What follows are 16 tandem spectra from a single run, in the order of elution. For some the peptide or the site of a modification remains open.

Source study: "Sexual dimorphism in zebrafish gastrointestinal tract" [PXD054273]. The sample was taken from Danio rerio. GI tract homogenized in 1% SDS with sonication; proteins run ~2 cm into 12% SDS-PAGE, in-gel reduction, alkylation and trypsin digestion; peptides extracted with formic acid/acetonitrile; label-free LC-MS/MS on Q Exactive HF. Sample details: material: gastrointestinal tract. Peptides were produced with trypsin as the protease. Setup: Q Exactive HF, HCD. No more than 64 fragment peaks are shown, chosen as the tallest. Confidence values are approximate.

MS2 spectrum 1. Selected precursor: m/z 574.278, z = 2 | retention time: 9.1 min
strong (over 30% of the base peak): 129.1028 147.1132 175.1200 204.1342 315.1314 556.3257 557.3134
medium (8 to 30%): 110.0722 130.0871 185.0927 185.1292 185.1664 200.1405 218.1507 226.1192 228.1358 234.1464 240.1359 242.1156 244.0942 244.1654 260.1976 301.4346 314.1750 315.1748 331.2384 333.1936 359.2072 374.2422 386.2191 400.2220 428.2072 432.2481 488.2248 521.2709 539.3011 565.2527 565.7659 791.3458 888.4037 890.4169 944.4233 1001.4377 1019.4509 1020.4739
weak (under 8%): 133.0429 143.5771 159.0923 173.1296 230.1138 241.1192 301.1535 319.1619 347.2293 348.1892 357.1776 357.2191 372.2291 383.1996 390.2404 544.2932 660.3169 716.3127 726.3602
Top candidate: KEVDEDLDGK [high]
Modifications: none
Molecular formula: C47H78N12O21
Protein: EF-hand domain family, member D2 (efhd2, Q1LVD7)
Marked peaks:
129.1028 y1-H2O
130.0871 y1-NH3
147.1132 y1
204.1342 y2
240.1359 b2-H2O
241.1192 b2-NH3
301.1535 y3-H2O
319.1619 y3
357.2191 b3
432.2481 y4
565.7659 precursor-NH3++
716.3127 b6
791.3458 y7
890.4169 y8
944.4233 b8
1001.4377 b9
1019.4509 y9

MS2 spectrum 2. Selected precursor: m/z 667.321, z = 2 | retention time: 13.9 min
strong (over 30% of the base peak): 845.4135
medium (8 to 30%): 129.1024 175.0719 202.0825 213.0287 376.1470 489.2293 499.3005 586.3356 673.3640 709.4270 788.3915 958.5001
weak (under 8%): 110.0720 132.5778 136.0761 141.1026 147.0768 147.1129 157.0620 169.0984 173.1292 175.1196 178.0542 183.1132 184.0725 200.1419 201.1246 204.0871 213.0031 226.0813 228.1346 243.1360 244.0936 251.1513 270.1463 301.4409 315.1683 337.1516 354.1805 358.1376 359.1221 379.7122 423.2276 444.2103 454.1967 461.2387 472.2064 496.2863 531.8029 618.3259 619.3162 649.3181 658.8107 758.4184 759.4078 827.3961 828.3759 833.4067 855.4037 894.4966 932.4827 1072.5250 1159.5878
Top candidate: SSSNLGDSSPNIR [high]
Modifications: none
Molecular formula: C52H88N18O23
Protein: Neutral ceramidase (asah2, Q5W7F1)
Marked peaks:
147.0768 a2
157.0620 b2-H2O
175.0719 b2
175.1196 y1
184.0725 int(SN-H2O)
200.1419 int(NL-CO)
202.0825 int(SN)
228.1346 int(NL)
244.0936 b3-H2O
315.1683 int(SNL)
358.1376 b4-H2O
359.1221 b4-NH3
376.1470 b4
461.2387 a5
472.2064 b5-NH3
489.2293 b5
499.3005 y4
586.3356 y5
658.8107 precursor-NH3++
673.3640 y6
788.3915 y7
827.3961 y8-H2O
845.4135 y8
958.5001 y9

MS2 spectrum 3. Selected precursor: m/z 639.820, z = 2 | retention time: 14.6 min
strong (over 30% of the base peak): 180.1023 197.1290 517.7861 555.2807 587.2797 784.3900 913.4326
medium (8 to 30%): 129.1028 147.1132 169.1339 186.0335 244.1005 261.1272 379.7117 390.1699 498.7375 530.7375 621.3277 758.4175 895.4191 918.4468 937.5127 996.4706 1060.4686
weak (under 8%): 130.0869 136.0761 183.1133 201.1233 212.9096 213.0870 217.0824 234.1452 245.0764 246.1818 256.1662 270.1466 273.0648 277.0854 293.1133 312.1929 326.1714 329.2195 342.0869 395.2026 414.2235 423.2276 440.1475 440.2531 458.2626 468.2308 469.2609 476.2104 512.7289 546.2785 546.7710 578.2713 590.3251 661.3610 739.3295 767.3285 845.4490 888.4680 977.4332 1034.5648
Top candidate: DEPPSQLEHVK [low]
Marked peaks:
129.1028 y1-H2O
130.0869 y1-NH3
147.1132 y1
217.0824 a2
245.0764 b2
246.1818 y2
469.2609 y8++
517.7861 y9++
937.5127 y8
1034.5648 y9

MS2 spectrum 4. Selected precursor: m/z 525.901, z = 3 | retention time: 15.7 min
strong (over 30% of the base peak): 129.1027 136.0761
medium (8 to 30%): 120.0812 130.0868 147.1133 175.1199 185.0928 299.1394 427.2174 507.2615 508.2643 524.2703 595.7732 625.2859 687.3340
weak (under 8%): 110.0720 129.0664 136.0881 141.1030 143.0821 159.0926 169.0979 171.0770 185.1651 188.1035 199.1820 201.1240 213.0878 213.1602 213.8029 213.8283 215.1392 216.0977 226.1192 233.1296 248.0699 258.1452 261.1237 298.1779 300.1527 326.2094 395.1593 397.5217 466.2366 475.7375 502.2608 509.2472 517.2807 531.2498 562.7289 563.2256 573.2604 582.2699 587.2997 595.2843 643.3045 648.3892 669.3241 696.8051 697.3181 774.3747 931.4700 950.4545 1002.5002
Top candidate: YYSC(cam)AGGH(cam)TFVEK [very low]
Marked peaks:
110.0720 Imm-H
120.0812 Imm-F
129.1027 y1-H2O
130.0868 y1-NH3
136.0761 Imm-Y
147.1133 y1
258.1452 y2-H2O
299.1394 a2
466.2366 y8++
573.2604 y10-NH3++
625.2859 y11++
931.4700 y8
1002.5002 y9

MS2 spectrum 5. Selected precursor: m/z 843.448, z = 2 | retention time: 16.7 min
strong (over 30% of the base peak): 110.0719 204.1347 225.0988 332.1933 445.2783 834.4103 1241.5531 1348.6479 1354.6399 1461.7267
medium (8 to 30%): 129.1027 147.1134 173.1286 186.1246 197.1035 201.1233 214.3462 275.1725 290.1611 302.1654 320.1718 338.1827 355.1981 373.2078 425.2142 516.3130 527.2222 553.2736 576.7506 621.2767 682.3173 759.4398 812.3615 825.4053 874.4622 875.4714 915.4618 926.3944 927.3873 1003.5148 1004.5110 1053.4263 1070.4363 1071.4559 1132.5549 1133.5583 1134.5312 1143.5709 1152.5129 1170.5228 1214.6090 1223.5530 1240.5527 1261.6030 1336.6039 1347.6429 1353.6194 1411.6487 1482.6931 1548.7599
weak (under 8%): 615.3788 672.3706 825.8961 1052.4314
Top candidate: SITAVAEVNEK(cam)PNTR [very low]
Marked peaks:
173.1286 a2
201.1233 b2
355.1981 b4-H2O
373.2078 b4
672.3706 y5
915.4618 y7
1143.5709 y9
1214.6090 y10

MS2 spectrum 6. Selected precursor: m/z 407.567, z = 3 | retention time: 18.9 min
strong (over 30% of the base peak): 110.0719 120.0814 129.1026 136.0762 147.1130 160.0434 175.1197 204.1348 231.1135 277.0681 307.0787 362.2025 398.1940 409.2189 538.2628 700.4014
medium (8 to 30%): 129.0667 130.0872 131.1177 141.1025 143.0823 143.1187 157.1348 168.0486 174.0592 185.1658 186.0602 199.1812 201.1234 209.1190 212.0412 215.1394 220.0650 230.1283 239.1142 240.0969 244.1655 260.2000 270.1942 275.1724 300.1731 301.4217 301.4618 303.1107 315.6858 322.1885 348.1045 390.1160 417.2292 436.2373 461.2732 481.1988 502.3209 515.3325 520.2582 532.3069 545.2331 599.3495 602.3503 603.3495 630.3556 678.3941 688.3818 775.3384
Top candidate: RLM(ox)LSAAVSAGK isolated at M+1 [high]
Modifications: oxidation on M3
Molecular formula: C51H94N16O16S
Protein: chitinase (chia.2, Q6P006)
Marked peaks:
129.1026 y1-H2O
130.0872 y1-NH3
147.1130 y1
204.1348 y2
209.1190 b3++
270.1942 b2
275.1724 y3
300.1731 b5-H2O++
362.2025 y4
417.2292 b3
461.2732 y5
532.3069 y6
603.3495 y7
688.3818 b6

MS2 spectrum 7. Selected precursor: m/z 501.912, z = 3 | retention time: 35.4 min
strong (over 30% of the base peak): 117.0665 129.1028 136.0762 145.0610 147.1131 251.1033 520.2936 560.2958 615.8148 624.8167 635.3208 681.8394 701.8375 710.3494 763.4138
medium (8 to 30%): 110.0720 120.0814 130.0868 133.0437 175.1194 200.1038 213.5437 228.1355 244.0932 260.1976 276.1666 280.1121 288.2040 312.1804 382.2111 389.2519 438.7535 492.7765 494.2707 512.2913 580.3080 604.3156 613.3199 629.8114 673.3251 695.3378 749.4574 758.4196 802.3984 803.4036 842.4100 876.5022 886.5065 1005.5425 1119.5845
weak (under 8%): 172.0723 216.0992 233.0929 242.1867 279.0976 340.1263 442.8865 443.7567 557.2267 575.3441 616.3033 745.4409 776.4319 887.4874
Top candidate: DYSDHHFQTLLK [fairly high]
Modifications: none
Molecular formula: C68H98N18O21
Marked peaks:
110.0720 Imm-H
120.0814 Imm-F
129.1028 y1-H2O
130.0868 y1-NH3
136.0762 Imm-Y
147.1131 y1
242.1867 y2-H2O
251.1033 a2
260.1976 y2
279.0976 b2
340.1263 int(SDH)
443.7567 y7++
512.2913 y8++
557.2267 b9-H2O++
604.3156 y10-H2O++
613.3199 y10++
749.4574 y6

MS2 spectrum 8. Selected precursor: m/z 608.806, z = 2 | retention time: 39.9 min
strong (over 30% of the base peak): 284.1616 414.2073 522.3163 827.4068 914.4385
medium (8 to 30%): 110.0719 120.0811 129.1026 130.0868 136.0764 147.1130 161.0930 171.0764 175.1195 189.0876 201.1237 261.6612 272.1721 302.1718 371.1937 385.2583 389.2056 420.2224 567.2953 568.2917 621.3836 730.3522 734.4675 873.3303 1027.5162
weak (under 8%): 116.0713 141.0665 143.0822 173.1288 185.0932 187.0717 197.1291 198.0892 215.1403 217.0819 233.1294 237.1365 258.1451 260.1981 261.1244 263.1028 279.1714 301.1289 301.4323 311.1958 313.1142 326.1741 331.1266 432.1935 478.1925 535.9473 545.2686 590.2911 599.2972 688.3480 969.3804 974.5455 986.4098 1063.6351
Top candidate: STLSPYFTSGR isolated at M+1 [high]
Modifications: none
Molecular formula: C54H82N14O18
Protein: unspecific monooxygenase (cyp3c4, Q08CC5)
Marked peaks:
120.0811 Imm-F
136.0764 Imm-Y
161.0930 a2
171.0764 b2-H2O
173.1288 int(LS-CO)
175.1195 y1
185.0932 int(SP)
189.0876 b2
197.1291 int(TL-H2O)
201.1237 int(LS)
215.1403 int(TL)
233.1294 int(PY-CO)
261.1244 int(PY)
284.1616 b3-H2O
302.1718 b3
371.1937 b4-H2O
389.2056 b4
414.2073 y7++
420.2224 y4
567.2953 y5
599.2972 precursor-H2O++
730.3522 y6
827.4068 y7
914.4385 y8
1027.5162 y9

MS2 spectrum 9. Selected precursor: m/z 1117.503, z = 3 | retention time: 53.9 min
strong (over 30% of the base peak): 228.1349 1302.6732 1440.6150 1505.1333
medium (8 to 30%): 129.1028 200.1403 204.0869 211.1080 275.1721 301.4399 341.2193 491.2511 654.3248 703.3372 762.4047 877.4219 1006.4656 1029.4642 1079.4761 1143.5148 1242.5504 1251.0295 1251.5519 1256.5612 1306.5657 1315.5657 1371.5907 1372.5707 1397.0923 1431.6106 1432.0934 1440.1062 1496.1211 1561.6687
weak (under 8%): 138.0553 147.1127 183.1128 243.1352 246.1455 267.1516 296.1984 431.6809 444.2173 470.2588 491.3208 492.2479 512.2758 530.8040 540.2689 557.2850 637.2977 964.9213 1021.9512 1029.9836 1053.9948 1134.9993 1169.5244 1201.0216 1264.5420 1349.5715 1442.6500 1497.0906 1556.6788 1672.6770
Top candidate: LNIESYQTDQDIEKDN(deam)ADSYEDTAVSEQK isolated at M+1 [fairly high]
Modifications: deamidation on N16
Molecular formula: C139H213N35O61
Protein: Lactase/phlorizin hydrolase isoform X1 (lct, A0A8M9QKD0)
Marked peaks:
129.1028 y1-H2O
147.1127 y1
200.1403 a2
211.1080 b2-NH3
228.1349 b2
243.1352 int(IE)
275.1721 y2
341.2193 b3
470.2588 b4
491.2511 y4
540.2689 b5-NH3
557.2850 b5
703.3372 b6-NH3
762.4047 y7
877.4219 y8
1006.4656 y9
1021.9512 y18++
1079.4761 y19++
1134.9993 y20-NH3++
1143.5148 y20++
1169.5244 y10
1201.0216 y21++
1242.5504 y22-H2O++
1251.5519 y22++
1256.5612 y11
1306.5657 y23-H2O++
1315.5657 y23++
1371.5907 y12
1397.0923 y24++
1431.6106 y25-H2O++
1432.0934 y25-NH3++
1440.6150 y25++
1442.6500 y13
1496.1211 y26-H2O++
1505.1333 y26++
1561.6687 y27++
1672.6770 y15

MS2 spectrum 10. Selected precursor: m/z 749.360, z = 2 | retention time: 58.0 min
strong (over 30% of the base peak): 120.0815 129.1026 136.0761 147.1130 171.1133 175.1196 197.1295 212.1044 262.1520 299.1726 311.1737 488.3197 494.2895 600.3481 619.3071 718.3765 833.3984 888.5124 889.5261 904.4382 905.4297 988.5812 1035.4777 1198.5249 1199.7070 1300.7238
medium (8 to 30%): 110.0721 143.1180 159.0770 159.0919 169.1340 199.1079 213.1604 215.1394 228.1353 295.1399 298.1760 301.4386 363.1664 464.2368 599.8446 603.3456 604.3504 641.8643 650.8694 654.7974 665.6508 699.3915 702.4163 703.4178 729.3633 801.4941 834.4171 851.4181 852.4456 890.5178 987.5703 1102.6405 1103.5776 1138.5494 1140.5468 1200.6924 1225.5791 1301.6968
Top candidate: VAQYMADVLEDSR isolated at M+1 [high]
Modifications: none
Molecular formula: C63H101N17O23S
Protein: V-type proton ATPase subunit C 1-A (atp6v1c1a, Q7T385)
Marked peaks:
136.0761 Imm-Y
143.1180 a2
171.1133 b2
175.1196 y1
262.1520 y2
299.1726 b3
363.1664 int(AQY)
619.3071 y5
654.7974 y11-H2O++
718.3765 y6
833.3984 y7
904.4382 y8
1035.4777 y9

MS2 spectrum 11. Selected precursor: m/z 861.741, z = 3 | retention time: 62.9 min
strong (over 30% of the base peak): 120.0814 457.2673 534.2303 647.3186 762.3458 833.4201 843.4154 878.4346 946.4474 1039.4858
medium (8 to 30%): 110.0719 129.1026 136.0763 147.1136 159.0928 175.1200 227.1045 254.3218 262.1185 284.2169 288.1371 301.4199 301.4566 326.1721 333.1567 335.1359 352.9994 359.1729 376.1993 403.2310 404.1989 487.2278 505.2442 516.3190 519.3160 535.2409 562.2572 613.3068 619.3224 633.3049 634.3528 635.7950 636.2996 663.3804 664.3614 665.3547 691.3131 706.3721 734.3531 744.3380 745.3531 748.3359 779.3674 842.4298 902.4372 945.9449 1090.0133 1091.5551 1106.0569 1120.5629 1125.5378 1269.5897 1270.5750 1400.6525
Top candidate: GGFAATWSTDSTGC(cam)GGIIHADTGTIK isolated at M+2 [fairly high]
Modifications: carbamidomethylation on C14
Molecular formula: C110H169N31O39S
Protein: Cubilin (cubn, A0A8M9PME6)
Marked peaks:
110.0719 Imm-H
120.0814 Imm-F
129.1026 y1-H2O
147.1136 y1
159.0928 Imm-W
262.1185 b3
333.1567 b4
376.1993 a5
404.1989 b5
487.2278 b6-H2O
505.2442 b6
519.3160 y5
634.3528 y6
691.3131 b7
842.4298 y8
902.4372 y18++
945.9449 y19++
946.4474 y19++ isotope

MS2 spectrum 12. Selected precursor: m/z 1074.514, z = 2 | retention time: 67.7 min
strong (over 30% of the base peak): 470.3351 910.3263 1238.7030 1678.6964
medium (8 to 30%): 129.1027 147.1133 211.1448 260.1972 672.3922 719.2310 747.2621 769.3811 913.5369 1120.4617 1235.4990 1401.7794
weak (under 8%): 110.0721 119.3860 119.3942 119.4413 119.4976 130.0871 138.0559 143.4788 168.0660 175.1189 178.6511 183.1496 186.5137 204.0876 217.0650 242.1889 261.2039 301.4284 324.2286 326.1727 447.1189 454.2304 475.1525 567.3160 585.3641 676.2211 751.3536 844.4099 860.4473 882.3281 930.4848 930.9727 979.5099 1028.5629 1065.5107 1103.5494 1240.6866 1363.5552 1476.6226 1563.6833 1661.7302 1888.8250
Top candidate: M(ox)S(-h2o)EESNAYPIDQISDPIIK [low] or M(ox)SE(-h2o)ESNAYPIDQISDPIIK [very low] or M(ox)SEE(-h2o)SNAYPIDQISDPIIK [very low]
Positional isomers that this scan does not fully resolve.
Protein: Angiotensin-converting enzyme (ace2, E7F9E5)
Marked peaks for the first candidate:
129.1027 y1-H2O
130.0871 y1-NH3
147.1133 y1
183.1496 int(PI-CO)
211.1448 int(PI)
217.0650 b2
242.1889 y2-H2O
260.1972 y2
324.2286 int(PII)
326.1727 int(PID)
454.2304 int(PIDQ)
470.3351 y4
475.1525 b4
567.3160 int(PIDQI)
585.3641 y5
672.3922 y6
676.2211 b6
747.2621 b7
882.3281 a8
910.3263 b8
913.5369 y8
1028.5629 y9
1065.5107 precursor-H2O++
1120.4617 b10
1235.4990 b11
1238.7030 y11
1363.5552 b12
1401.7794 y12
1476.6226 b13
1563.6833 b14
1678.6964 b15
1888.8250 b17

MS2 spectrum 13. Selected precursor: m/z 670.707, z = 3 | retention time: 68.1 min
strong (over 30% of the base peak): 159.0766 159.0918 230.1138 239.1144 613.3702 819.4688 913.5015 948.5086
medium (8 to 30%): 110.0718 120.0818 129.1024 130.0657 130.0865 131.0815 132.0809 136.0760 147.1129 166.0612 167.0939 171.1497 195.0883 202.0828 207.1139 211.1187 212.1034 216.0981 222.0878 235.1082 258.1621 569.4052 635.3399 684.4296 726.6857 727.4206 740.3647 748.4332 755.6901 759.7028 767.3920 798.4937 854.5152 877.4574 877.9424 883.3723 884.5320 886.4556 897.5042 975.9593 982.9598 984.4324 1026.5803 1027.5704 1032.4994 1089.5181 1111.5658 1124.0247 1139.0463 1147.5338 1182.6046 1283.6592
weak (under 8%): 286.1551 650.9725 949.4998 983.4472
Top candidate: RIQTLDLGEEGAIPLEVR isolated at M+1 [medium]
Marked peaks:
613.3702 y5
727.4206 b6
854.5152 y8
897.5042 b8
1026.5803 b9
1283.6592 b12

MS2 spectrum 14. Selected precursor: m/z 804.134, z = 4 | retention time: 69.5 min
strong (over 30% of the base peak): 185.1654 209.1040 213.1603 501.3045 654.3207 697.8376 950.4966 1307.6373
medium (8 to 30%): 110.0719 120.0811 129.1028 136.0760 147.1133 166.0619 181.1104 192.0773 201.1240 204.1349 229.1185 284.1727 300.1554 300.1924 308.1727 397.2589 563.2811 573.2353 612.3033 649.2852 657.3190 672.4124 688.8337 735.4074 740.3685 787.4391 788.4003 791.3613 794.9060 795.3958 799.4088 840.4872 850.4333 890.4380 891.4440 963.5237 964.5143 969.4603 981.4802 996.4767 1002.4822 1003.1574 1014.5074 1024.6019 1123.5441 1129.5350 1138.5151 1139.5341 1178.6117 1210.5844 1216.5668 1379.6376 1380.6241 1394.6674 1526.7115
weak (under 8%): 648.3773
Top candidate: AHVN(deam)GETVVRPLM(ox)HEFYSDSQTWDIHK [low] or AHVNGETVVRPLM(ox)HEFYSDSQTWDIHK isolated at M+1 [very low] or AHVN(deam)GETVVRP(ox)LMHEFYSDSQTWDIHK [very low]
Marked peaks for the first candidate:
110.0719 Imm-H
120.0811 Imm-F
129.1028 y1-H2O
136.0760 Imm-Y
147.1133 y1
181.1104 a2
209.1040 b2
284.1727 y2
300.1924 int(TVV)
308.1727 b3
397.2589 y3
563.2811 b15+++
612.3033 b16+++
791.3613 b8-H2O
799.4088 y6
890.4380 b9-H2O
891.4440 b9-H2O isotope
969.4603 y24+++
1002.4822 y25+++
1014.5074 y8
1129.5350 y9
1216.5668 y10
1379.6376 y11
1526.7115 y12

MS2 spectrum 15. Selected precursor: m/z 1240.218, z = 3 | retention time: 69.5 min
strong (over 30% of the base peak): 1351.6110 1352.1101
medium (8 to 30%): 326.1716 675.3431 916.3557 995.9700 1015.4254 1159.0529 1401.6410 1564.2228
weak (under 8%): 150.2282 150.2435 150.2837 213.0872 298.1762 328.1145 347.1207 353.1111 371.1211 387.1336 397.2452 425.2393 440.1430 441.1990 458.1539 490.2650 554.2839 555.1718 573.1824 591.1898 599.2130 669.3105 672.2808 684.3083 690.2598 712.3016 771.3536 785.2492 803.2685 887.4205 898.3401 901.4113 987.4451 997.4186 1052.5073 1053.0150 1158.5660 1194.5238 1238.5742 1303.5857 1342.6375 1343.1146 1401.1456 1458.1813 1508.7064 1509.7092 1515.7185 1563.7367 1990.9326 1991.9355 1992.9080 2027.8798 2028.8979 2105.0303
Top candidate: EDSGSDPDIVPEC(cam)PDIPLTDRVDC(cam)FPDGGASQQK isolated at M+2 [fairly high]
Modifications: carbamidomethylation on C13 and carbamidomethylation on C24
Molecular formula: C154H238N42O61S2
Protein: Sucrase-isomaltase, intestinal (si, A0AC58HWA7)
Marked peaks:
326.1716 int(PDI)
328.1145 int(DPD)
347.1207 int(DSGS)
371.1211 b4-H2O
387.1336 int(PEC(cam))
425.2393 int(PDIV)
441.1990 int(DPDI)
458.1539 b5-H2O
490.2650 y4
573.1824 b6-H2O
591.1898 b6
599.2130 int(PEC(cam)PD)
675.3431 y7
712.3016 int(PEC(cam)PDI)
785.2492 b8-H2O
803.2685 b8
887.4205 y9
898.3401 b9-H2O
916.3557 b9
987.4451 y18-NH3++
995.9700 y18++
997.4186 b10-H2O
1015.4254 b10
1052.5073 y19++
1053.0150 y19++ isotope
1158.5660 y21++
1194.5238 y11
1238.5742 y22++
1343.1146 y24-NH3++
1351.6110 y24++
1352.1101 y24++ isotope
1401.1456 y25++
1401.6410 y25++ isotope
1563.7367 y28++
1990.9326 y18
1991.9355 y18 isotope

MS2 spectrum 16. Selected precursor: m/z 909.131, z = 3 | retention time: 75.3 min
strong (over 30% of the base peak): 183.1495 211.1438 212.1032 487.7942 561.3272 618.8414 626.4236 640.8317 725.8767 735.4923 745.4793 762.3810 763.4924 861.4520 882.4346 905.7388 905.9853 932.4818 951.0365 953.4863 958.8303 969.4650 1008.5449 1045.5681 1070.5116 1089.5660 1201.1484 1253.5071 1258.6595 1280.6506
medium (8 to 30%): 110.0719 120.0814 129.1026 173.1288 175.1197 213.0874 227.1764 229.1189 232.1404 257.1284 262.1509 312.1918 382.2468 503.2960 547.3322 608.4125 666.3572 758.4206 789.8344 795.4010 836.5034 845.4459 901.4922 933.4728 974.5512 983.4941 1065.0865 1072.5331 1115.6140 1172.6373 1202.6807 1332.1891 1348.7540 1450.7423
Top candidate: PFIFQEVIDLGGEPITSSEYTGIGR [high]
Modifications: none
Molecular formula: C124H189N29O40
Protein: Alpha-amylase (amy2a, Q6P5J0)
Marked peaks:
120.0814 Imm-F
175.1197 y1
232.1404 y2
312.1918 int(PIT)
503.2960 y5
640.8317 y12++
666.3572 y6
762.3810 b6
795.4010 y7
861.4520 b7
882.4346 y8
969.4650 y9
1070.5116 y10
1072.5331 b9-NH3
1089.5660 b9
1280.6506 y12